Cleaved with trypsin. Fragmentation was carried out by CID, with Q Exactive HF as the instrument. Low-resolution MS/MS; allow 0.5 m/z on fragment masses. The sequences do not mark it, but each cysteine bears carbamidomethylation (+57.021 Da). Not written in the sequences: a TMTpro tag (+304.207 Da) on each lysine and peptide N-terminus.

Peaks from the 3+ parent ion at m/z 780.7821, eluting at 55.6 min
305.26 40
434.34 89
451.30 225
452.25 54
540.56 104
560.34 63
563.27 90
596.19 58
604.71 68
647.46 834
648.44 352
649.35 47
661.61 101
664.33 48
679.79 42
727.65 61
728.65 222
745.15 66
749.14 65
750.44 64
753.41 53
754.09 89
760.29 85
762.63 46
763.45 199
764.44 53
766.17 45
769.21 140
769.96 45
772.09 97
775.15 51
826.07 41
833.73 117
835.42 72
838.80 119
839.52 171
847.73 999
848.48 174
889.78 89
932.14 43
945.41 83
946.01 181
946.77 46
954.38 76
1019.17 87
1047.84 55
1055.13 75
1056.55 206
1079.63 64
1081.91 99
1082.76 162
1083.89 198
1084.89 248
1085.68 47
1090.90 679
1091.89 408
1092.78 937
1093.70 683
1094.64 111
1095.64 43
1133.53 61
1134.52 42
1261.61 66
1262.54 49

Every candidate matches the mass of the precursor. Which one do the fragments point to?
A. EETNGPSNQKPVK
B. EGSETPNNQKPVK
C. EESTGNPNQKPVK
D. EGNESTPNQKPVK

The answer is EETNGPSNQKPVK, option A.

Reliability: near certain
Assignments: 847.73 -> b10^2+, 647.46 -> y3, 648.44 -> y3 isotope, 451.30 -> y1, 540.56 -> y4^2+, 661.61 -> y6^2+, 563.27 -> b2, 434.34 -> b1 or y1-17, 889.78 -> y11^2+, 760.29 -> b4-18, 954.38 -> y12^2+, 835.42 -> b5, 1261.61 -> b9, 750.44 -> a4, 1079.63 -> y4, 1133.53 -> b8, 452.25 -> y1 isotope, 753.41 -> y8^2+, 1262.54 -> b9 isotope, 664.33 -> b3, 1134.52 -> b8 isotope